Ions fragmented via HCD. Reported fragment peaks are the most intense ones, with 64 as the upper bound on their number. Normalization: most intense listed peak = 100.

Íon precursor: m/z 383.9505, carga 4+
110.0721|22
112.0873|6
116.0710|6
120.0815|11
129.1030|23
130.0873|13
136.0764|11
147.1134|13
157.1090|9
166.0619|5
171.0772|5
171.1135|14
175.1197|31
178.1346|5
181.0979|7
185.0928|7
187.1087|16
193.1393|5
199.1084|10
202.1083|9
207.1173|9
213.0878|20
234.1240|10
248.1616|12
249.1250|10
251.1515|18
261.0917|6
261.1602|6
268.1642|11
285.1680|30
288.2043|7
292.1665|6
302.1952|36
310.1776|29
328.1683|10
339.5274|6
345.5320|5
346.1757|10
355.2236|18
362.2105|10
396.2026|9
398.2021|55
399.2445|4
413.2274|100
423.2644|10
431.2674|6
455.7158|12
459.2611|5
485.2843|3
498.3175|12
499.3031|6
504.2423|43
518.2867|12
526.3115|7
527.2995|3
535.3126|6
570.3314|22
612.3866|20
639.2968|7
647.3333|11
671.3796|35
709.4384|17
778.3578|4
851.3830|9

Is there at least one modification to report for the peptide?
No, none.

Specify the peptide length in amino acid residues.
It contains 12 residues.

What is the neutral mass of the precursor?
It is 1531.773 Da, since (m/z − 1.00728) × 4 gives that value.

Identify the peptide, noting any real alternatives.
RQQLPDMEFGRR [0.99]

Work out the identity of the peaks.
m/z 175.1197: y1
m/z 130.0873: y3+++
m/z 535.3126: y4
m/z 398.2021: y6++
m/z 455.7158: y7++
m/z 504.2423: y8++
m/z 285.1680: b2
m/z 413.2274: b3
m/z 207.1173: b3++
m/z 526.3115: b4
m/z 157.1090: y1-H2O
m/z 518.2867: y4-NH3
m/z 647.3333: y5-NH3
m/z 396.2026: b3-NH3
m/z 498.3175: a4
m/z 112.0873: immonium R-NH3
m/z 120.0815: immonium F

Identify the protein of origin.
Peptidylprolyl isomerase domain and WD repeat-containing protein 1 (PPWD1, Q96BP3), residues 332 to 343.

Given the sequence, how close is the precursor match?
Using the theoretical m/z of 383.9492, one obtains an error of +3.3 ppm.

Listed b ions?
b2, b3 and b4.

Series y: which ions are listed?
y1, y3, y4, y6, y7 and y8.